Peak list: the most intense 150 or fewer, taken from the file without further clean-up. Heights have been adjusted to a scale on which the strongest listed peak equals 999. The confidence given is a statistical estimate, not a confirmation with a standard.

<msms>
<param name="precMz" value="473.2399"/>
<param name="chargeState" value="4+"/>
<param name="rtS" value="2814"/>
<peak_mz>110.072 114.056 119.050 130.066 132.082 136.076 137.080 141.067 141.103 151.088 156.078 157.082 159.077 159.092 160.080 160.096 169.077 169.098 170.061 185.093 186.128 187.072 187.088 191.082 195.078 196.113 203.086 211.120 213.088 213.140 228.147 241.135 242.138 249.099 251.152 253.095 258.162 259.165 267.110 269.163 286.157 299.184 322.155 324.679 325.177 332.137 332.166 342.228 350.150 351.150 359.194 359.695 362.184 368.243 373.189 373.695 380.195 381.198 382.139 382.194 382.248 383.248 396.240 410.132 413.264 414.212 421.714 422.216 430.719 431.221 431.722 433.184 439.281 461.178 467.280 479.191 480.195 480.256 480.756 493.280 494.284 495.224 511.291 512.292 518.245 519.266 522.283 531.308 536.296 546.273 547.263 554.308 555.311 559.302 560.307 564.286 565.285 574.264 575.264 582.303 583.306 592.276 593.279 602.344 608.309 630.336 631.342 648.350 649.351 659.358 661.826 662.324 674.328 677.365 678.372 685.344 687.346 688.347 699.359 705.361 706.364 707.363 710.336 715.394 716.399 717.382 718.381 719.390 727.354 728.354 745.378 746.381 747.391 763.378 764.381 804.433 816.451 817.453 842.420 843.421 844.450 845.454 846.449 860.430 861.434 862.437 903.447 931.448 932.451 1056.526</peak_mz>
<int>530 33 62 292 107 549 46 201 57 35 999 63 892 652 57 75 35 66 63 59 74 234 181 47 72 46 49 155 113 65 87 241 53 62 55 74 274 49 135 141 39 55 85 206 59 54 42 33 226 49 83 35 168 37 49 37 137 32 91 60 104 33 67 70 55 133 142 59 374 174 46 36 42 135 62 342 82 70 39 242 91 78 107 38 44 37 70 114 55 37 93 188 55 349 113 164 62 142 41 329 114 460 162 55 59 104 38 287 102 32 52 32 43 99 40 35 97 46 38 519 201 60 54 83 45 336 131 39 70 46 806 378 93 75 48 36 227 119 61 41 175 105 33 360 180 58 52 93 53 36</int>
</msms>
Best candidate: DAARPAYWVPDHEILH - 0.99
PTMs: none
Molecular formula: C87H124N24O24
Calculated mass: 1888.9220 Da
Mass error: +4.5 ppm
Intensity explained: 65%
Organism: Homo sapiens
Fragment assignments: y1 = 156.08, a2 = 159.08, immonium W = 159.09, immonium Y = 136.08, immonium H = 110.07, internal PDHEIL = 705.36, internal PDHEI = 592.28, y7^2+ = 430.72, y7 = 860.43, internal PDHE = 479.19, b6 = 582.30, y5 = 648.35, internal WV-28 = 258.16, y4-18 = 493.28, b2 = 187.07, internal YW = 350.15, y5^2+ = 324.68, internal PDHEIL isotope = 706.36, a6 = 554.31, y7 isotope = 861.43, y7^2+ isotope = 431.22, internal HEI-18 = 362.18, b10^2+ = 564.29, internal PDHEI isotope = 593.28, y7-18^2+ = 421.71, y2 = 269.16, internal HEI = 380.20, internal HE = 267.11, b4 = 414.21, b6 isotope = 583.31, internal PD = 213.09, y4 = 511.29, y5-18 = 630.34, y3 = 382.25, y5 isotope = 649.35, b8 = 931.45, y4-18 isotope = 494.28, internal DHE = 382.14, internal AR = 228.15, internal YW-28 = 322.16, internal PDHE isotope = 480.20, internal DHEI = 495.22, y6 = 763.38, immonium W isotope = 160.10, internal DH = 253.10, y8^2+ = 480.26, b7-18 = 727.35, internal AARP = 396.24, internal PA = 169.10, y1 isotope = 157.08, internal HE-18 = 249.10, y7-18 = 842.42, y6^2+ = 382.19, internal PDHEIL 2nd isotope = 707.36, internal PD-28 = 185.09, y5^2+ isotope = 325.18, y7-18^2+ isotope = 422.22, y7 2nd isotope = 862.44, internal PA-28 = 141.10, a2 isotope = 160.08, internal AAR = 299.18, a6 isotope = 555.31, y2-18 = 251.15, b8 isotope = 932.45, a8 = 903.45, b7^2+ = 373.19, internal YW isotope = 351.15, internal WV-28 isotope = 259.17, y6 isotope = 764.38, b7-18 isotope = 728.35, immonium Y isotope = 137.08, y7^2+ 2nd isotope = 431.72, internal PAYW = 518.25, y7-18 isotope = 843.42, internal WV = 286.16, y8^2+ isotope = 480.76, y5-18 isotope = 631.34, y4 isotope = 512.29, internal YWVP = 546.27, y3 isotope = 383.25, internal HEI isotope = 381.20

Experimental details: The sample was obtained from Homo sapiens. Fragment ions were generated by HCD.